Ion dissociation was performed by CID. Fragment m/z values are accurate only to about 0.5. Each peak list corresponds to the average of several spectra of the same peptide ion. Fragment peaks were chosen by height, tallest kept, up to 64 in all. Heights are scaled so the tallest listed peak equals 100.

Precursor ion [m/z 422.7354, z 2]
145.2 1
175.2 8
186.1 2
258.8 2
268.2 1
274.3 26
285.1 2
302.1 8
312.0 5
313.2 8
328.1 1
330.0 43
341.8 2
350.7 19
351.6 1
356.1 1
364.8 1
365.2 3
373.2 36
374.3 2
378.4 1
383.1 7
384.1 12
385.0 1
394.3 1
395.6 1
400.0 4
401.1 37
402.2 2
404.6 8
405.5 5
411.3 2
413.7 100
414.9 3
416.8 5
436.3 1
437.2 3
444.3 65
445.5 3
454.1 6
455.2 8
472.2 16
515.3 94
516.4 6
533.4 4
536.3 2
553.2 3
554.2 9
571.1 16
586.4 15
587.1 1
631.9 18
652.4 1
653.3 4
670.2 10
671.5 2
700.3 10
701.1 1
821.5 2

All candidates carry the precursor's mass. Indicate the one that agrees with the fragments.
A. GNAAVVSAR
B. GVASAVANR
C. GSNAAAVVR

Answer: C, GSNAAAVVR. A count of matched b and y ions gives 5 for A, 3 for B and 16 for C.

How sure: 99%
Annotation:
- 413.7: p-18^2
- 515.3: y5
- 444.3: y4
- 330.0: b4
- 401.1: b5
- 373.2: y3
- 274.3: y2
- 350.7: y7^2
- 571.1: b7
- 472.2: b6
- 586.4: y6
- 384.1: b5-17
- 670.2: b8
- 700.3: y7
- 554.2: b7-17
- 302.1: a4
- 313.2: b4-17
- 455.2: b6-17
- 175.2: y1
- 383.1: b5-18
- 516.4: y5 isotope
- 454.1: b6-18
- 312.0: b4-18
- 653.3: b8-17
- 553.2: b7-18
- 402.2: b5 isotope
- 374.3: y3 isotope
- 385.0: b5-17 isotope